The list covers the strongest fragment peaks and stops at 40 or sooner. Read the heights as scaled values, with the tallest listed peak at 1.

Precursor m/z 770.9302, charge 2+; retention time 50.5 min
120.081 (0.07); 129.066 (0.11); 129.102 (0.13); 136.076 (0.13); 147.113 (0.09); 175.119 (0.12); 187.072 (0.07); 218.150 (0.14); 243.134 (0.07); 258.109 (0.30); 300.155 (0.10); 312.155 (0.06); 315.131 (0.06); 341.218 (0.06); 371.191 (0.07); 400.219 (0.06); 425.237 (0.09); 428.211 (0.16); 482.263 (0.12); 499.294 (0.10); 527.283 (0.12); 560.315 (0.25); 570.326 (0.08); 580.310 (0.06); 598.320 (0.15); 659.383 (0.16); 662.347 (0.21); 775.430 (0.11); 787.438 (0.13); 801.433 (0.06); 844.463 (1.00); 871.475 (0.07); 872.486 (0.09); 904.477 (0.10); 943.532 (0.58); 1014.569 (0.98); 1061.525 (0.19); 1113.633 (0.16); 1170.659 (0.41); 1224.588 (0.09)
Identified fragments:
- 175.119: y1 +R
- 560.315: y5
- 659.383: y6 +V
- 787.438: y7 +Q
- 844.463: y8 +G
- 943.532: y9 +V
- 1014.569: y10 +A
- 1113.633: y11 +V
- 1170.659: y12 +G
- 129.066: b2 +AG
- 258.109: b3 +E
- 371.191: b4 +L
- 428.211: b5 +G
- 527.283: b6 +V
- 598.320: b7 +A
- 580.310: b7-H2O
- 400.219: a5
- 570.326: a7
- 187.072: internal-GE
- 243.134: internal-EL
- 300.155: internal-GEL
- 341.218: internal-LGVA
ID: AGELGVAVGQVGSQLR (good)
Modifications: none | Molecular formula: C65H113N21O22 | Mass error: +5.8 ppm | Neutral mass: 1539.846 Da

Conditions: The sample was prepared from Maribacter sp. MAR_2009_72. Experimental condition: strain: MAR_2009_72 (DSM 29384); material: cells; medium: HaHa_100V with 0.3 g/L casamino acids; treatment: galactose; dose: 2 g/L; time: harvest at OD600 0.25. The peptides come from proteins digested with trypsin. Which instrument and fragmentation? Q Exactive HF and HCD.